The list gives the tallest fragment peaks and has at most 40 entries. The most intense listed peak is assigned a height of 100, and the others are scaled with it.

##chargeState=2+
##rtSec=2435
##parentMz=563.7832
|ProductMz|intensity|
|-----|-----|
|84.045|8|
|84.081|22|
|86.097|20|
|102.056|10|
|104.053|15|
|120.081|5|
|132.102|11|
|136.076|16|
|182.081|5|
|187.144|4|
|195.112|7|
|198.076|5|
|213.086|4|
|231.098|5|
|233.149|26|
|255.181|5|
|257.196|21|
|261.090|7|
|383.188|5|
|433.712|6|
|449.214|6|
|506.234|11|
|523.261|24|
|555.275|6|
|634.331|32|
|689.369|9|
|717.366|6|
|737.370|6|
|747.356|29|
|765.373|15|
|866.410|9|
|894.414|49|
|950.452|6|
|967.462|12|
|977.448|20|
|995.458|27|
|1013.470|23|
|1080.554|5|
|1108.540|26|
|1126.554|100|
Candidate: RYEGKMETL, almost certain, 99%
Modifications: none
Calculated monoisotopic mass: 1125.5488 Da
Precursor error: +2.7 ppm
Protein match: E3 ubiquitin-protein ligase CBL (CBL, P22681)
Protein positions: 101-109
Order taken from the database: R1-E3
Peaks accounted for:
precursor	1126.554
b7	894.414
b5	634.331
b6-H2O	747.356
b8	995.458
y2	233.149
imm. K-NH3	84.081
imm. L/I	86.097
b8-H2O	977.448
imm. Y	136.076
imm. M	104.053
b6	765.373
a8	967.462
y1	132.102
b4	506.234
imm. E	102.056
imm. E-H2O	84.045
internal ME	261.090
b3	449.214
precursor-NH3²⁺	555.275
b6²⁺	383.188
internal ET	231.098
internal ET-H2O	213.086

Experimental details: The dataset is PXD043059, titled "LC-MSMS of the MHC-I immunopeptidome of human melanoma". Biological source: Homo sapiens. Conditions of this sample: extract: MHC class I immunoprecipitated peptides. Which protease was used? None; the peptides were measured undigested. For these measurements the instrument was orbitrap.